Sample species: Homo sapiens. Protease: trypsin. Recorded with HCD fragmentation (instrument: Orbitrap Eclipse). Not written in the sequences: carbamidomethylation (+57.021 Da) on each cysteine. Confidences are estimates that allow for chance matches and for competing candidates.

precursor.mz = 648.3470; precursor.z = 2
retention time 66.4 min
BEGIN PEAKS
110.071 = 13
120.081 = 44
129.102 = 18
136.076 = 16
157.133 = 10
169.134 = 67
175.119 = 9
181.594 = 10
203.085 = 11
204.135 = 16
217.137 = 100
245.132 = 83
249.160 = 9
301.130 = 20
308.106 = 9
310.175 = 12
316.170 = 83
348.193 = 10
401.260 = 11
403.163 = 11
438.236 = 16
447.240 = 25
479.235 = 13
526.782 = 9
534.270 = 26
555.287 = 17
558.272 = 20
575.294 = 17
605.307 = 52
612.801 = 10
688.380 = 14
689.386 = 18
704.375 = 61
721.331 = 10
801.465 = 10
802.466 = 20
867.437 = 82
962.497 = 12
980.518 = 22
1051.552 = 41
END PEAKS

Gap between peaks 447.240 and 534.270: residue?
It works out to 87.030, which fits serine (S) (residue mass 87.032).

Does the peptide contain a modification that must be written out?
No.

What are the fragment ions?
m/z 217.137: a2
m/z 316.170: b3
m/z 245.132: b2
m/z 867.437: y7
m/z 704.375: y6
m/z 605.307: y5
m/z 1051.552: y9
m/z 534.270: y4
m/z 447.240: y3
m/z 980.518: y8
m/z 301.130: internal-HY
m/z 129.102: y1-18
m/z 575.294: b10(2+)
m/z 136.076: imm Y
m/z 110.071: imm H
m/z 479.235: internal-MALY
m/z 310.175: y2
m/z 203.085: internal-MA
m/z 348.193: internal-ALY

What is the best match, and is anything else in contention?
LMALYVASHYK
Probability: 99%

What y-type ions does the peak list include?
y2, y3, y4, y5, y6, y7, y8 and y9.

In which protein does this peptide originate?
RNA cytidine acetyltransferase (NAT10, Q9H0A0), residues 529 to 539.

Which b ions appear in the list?
b2, b3 and b10.

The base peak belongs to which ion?
The peak at m/z 217.137 is a2: the first 2 residues (LM), charge 1+, minus CO.